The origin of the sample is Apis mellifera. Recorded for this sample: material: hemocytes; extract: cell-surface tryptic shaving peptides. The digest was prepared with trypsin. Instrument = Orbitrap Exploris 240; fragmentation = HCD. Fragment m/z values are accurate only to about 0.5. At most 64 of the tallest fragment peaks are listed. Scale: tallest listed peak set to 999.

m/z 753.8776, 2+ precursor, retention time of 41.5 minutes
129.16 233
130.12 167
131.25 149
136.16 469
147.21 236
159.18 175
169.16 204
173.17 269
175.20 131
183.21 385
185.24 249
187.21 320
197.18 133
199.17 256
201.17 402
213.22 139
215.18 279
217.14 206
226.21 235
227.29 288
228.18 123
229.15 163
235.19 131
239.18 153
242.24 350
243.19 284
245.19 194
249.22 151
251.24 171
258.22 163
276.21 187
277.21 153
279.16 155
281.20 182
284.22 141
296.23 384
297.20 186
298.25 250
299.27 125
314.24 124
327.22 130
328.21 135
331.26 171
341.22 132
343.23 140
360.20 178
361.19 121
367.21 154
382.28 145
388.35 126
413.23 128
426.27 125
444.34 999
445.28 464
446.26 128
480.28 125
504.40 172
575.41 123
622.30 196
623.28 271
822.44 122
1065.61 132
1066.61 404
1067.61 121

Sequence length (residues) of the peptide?
Peptide length = 13 residues.

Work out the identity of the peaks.
y1	147.21
y2	276.21
y4	444.34
y9	1065.61
b2	201.17
b3	314.24
y1-H2O	129.16
y2-H2O	258.22
y4-H2O	426.27
b2-H2O	183.21
b3-H2O	296.23
a2	173.17

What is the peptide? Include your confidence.
VTLQPFDFDPAEK 99%

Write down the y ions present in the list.
y1, y2, y4 and y9.

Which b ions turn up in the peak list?
b2 and b3.

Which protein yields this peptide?
Vesicle-associated membrane protein-associated protein B (409934, A0A7M7R435), residues 72 to 84.

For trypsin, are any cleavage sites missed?
The peptide contains none.